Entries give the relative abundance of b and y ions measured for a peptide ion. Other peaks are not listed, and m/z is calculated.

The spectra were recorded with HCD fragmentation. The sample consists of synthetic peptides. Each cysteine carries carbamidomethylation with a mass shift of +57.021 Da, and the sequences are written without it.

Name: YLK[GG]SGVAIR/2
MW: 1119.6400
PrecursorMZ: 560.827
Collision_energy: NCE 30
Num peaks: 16
175.119 10 y1
277.155 12 b2
288.203 3 y2
359.240 10 y3
422.754 42 y7²⁺
458.309 2 y4
479.296 29 y8²⁺
515.330 25 y5
519.293 30 b3
602.362 100 y6
606.325 3 b4
762.414 2 b6
833.452 2 b7
844.500 81 y7
946.536 1 b8
957.584 8 y8

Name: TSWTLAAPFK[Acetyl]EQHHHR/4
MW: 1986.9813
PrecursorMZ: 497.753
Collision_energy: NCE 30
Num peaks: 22
175.119 16 y1
189.087 7 b2
225.122 2 y3²⁺
312.178 14 y2
375.166 4 b3
419.879 65 y9³⁺
443.558 4 y10³⁺
449.237 14 y3
476.214 5 b4
507.255 21 y7²⁺
580.789 30 y8²⁺
586.296 8 y4
589.298 5 b5
629.315 100 y9²⁺
660.335 7 b6
664.834 17 y10²⁺
700.353 19 y11²⁺
714.354 2 y5
756.895 5 y12²⁺
807.418 4 y13²⁺
843.397 7 y6
1013.502 2 y7

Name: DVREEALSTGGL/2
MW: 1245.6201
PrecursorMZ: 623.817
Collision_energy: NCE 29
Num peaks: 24
132.102 49 y1
189.123 55 y2
215.103 2 b2
246.145 42 y3
347.193 31 y4
350.667 3 b6²⁺
371.204 4 b3
407.209 10 b7²⁺
434.225 28 y5
450.725 7 b8²⁺
500.246 3 b4
501.249 1 b9²⁺
529.759 2 b10²⁺
547.309 6 y6
558.270 8 b11²⁺
618.346 2 y7
629.289 14 b5
700.326 37 b6
813.410 100 b7
900.442 45 b8
1001.490 34 b9
1032.532 3 y10
1058.511 32 b10
1115.533 33 b11

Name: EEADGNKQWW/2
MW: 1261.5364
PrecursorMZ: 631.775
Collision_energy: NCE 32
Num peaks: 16
205.097 100 y1
259.092 54 b2
330.130 4 b3
391.176 31 y2
445.157 3 b4
519.235 5 y3
529.731 1 b9²⁺
616.221 4 b6
647.330 23 y4
744.316 11 b7
761.373 8 y5
818.394 22 y6
872.374 31 b8
933.421 18 y7
1004.458 25 y8
1058.454 12 b9

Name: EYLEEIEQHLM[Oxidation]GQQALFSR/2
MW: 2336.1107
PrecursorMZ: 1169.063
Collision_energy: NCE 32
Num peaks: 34
175.119 33 y1
262.151 44 y2
293.113 64 b2
406.197 33 b3
409.219 65 y3
522.303 40 y4
535.240 40 b4
593.341 47 y5
652.332 24 y11²⁺
664.282 64 b5
716.362 11 y12²⁺
721.399 35 y6
777.367 35 b6
780.883 18 y13²⁺
837.425 22 y14²⁺
849.458 18 y7
872.896 2 b14²⁺
901.946 20 y15²⁺
906.479 100 y8
966.468 7 y16²⁺
1023.010 15 y17²⁺
1034.468 16 b8
1053.515 56 y9
1104.541 9 y18²⁺
1166.599 51 y10
1171.527 44 b9
1284.611 35 b10
1303.658 58 y11
1431.716 35 y12
1560.759 31 y13
1616.726 4 b13
1673.843 9 y14
1802.885 4 y15
1815.822 4 b15

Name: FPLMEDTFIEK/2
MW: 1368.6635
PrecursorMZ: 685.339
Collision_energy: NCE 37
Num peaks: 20
147.113 44 y1
245.128 81 b2
276.155 40 y2
319.181 1 y5²⁺
358.213 22 b3
389.239 45 y3
489.253 5 b4
536.308 28 y4
611.805 17 y10²⁺
618.296 2 b5
637.356 38 y5
733.323 4 b6
752.383 28 y6
834.370 17 b7
881.425 44 y7
981.439 2 b8
1012.466 100 y8
1125.550 49 y9
1222.602 6 y10
1223.565 3 b10

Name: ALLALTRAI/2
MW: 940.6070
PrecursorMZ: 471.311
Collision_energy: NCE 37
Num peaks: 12
132.102 2 y1
185.128 55 b2
203.139 2 y2
298.213 14 b3
359.240 5 y3
369.250 2 b4
460.288 31 y4
573.372 51 y5
644.409 100 y6
739.482 3 b7
757.493 59 y7
870.577 1 y8

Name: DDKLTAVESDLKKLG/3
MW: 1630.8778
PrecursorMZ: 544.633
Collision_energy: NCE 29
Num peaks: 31
159.113 1 y3²⁺
189.123 30 y2
231.061 9 b2
279.702 41 y5²⁺
317.218 23 y3
322.666 4 b6²⁺
337.216 10 y6²⁺
359.156 15 b3
372.200 6 b7²⁺
380.732 66 y7²⁺
436.722 6 b8²⁺
445.253 34 y8²⁺
445.313 24 y4
472.240 29 b4
480.238 4 b9²⁺
494.787 33 y9²⁺
530.306 29 y10²⁺
558.397 21 y5
573.288 14 b5
580.830 100 y11²⁺
637.372 97 y12²⁺
644.325 80 b6
673.424 20 y6
701.419 25 y13²⁺
722.388 16 b13²⁺
743.393 41 b7
760.456 53 y7
872.436 14 b8
889.499 36 y8
988.567 4 y9
1074.495 9 b10